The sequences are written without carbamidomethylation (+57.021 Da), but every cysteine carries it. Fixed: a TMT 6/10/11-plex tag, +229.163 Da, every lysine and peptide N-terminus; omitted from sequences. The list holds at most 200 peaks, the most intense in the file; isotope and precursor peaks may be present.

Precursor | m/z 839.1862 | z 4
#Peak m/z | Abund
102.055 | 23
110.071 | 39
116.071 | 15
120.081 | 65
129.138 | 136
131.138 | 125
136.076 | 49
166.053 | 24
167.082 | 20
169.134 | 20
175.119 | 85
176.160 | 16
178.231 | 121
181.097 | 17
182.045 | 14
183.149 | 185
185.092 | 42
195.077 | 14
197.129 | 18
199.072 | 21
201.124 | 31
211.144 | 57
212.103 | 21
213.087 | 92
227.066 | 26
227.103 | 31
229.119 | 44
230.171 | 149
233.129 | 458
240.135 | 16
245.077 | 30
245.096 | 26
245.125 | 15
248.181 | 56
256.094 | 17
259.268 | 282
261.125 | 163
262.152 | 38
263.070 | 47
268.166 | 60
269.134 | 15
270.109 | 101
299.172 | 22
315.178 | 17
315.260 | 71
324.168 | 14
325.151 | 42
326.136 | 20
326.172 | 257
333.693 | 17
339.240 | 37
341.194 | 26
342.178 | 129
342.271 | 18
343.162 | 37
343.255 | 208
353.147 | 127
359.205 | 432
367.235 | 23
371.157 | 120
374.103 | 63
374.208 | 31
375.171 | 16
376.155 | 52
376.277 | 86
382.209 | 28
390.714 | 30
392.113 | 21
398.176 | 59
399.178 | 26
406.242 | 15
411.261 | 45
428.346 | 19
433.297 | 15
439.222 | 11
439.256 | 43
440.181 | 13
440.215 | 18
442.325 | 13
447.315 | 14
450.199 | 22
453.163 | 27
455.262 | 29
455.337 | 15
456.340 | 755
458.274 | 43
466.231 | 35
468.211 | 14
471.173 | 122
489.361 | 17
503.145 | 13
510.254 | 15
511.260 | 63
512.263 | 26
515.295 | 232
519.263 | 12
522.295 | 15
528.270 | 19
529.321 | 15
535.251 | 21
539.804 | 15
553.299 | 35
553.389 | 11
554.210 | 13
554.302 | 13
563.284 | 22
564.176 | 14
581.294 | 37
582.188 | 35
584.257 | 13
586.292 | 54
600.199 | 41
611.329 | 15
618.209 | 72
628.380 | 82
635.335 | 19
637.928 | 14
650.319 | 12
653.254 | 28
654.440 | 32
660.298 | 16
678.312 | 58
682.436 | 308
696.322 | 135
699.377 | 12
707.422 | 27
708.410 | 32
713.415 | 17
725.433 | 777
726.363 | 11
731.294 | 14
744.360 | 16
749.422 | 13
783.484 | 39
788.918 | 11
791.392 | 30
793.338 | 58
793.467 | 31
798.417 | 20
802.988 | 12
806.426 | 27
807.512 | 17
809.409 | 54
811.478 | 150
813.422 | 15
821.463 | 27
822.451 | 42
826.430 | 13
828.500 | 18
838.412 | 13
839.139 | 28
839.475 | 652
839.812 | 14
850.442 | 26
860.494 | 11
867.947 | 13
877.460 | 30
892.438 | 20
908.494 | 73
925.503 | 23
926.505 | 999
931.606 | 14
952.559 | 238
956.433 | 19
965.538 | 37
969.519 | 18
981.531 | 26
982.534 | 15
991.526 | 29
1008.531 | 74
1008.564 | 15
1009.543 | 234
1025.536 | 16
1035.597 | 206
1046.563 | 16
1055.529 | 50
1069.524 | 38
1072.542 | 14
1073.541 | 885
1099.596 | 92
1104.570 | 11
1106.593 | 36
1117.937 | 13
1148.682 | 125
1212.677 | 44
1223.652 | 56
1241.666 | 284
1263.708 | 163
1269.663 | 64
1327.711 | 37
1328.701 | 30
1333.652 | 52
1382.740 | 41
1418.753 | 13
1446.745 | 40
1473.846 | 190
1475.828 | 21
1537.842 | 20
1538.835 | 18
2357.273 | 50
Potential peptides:
- ILPEEDM[Oxidation]PYLPDGTPIDIM[Oxidation]LNPLGVPSR: 0.99
Modified residues: oxidation on M7 and oxidation on M19; Bonds covered: 21 of 27; From protein: DNA-directed RNA polymerase subunit beta (rpoB, P37870); Residues whose order the peaks leave open: P8-Y9, P11-T14, P15-I16, L20-N21
Assignments:
imm E	102.06
reporter	129.14
reporter	131.14
imm Y	136.08
int PS-H2O	167.08
int VP-CO	169.13
y1	175.12
int LP-CO	183.15
int PS	185.09
int VP	197.13
int ID-CO	201.12
int LP	211.14
int NP	212.10
int PD	213.09
int ED-H2O	227.07
int PE	227.10
int ID	229.12
whole tag	230.17
int PY-CO	233.13
int ED	245.08
int M[Oxidation]P	245.10
y2-NH3	245.13
int PY	261.13
y2	262.15
int DM[Oxidation]	263.07
int PLG	268.17
int PDG	270.11
a1	315.26
int LPD	326.17
y3-H2O	341.19
y3-NH3	342.18
b1	343.26
y3	359.21
int PLGV	367.24
int PDGT	371.16
int EDM[Oxidation]-H2O	374.10
int PYL	374.21
int M[Oxidation]LN	375.17
int DIM[Oxidation]	376.16
int NPLG	382.21
int EDM[Oxidation]	392.11
a2	428.35
int PIDI	439.26
b2	456.34
y4	458.27
int PDGTP	468.21
int PEED	471.17
y5	515.30
b3	553.39
int PDGTPI	581.29
int PYLPD	586.29
int PEEDM[Oxidation]	618.21
y6	628.38
a4	654.44
b4	682.44
int PIDIM[Oxidation]L	699.38
y7-H2O	707.42
y7-NH3	708.41
y7	725.43
a5	783.48
b5-H2O	793.47
b5	811.48
y8-H2O	821.46
y8-NH3	822.45
b6-H2O	908.49
b6	926.51
y9	952.56
b7-CH4SO	1009.54
y10-CH4SO	1035.60
b7-H2O	1055.53
b7	1073.54
y10	1099.60
b8-CH4SO	1106.59
y11-CH4SO	1148.68
y11	1212.68
y12-CH4SO	1263.71
b9-CH4SO	1269.66
y12	1327.71
b9	1333.65
b10-CH4SO	1382.74
a10	1418.75
b10	1446.75
y14-CH4SO	1473.85
y14	1537.84
y14 M+1	1538.84

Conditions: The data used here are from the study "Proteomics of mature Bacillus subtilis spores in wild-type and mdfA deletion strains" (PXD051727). Source organism: Bacillus subtilis PY79. Experimental condition: strain: PY79; material: mature spores; extract: high pH reversed-phase peptide fraction; fraction: 4. enzyme=trypsin. Analysis was carried out on Orbitrap Fusion.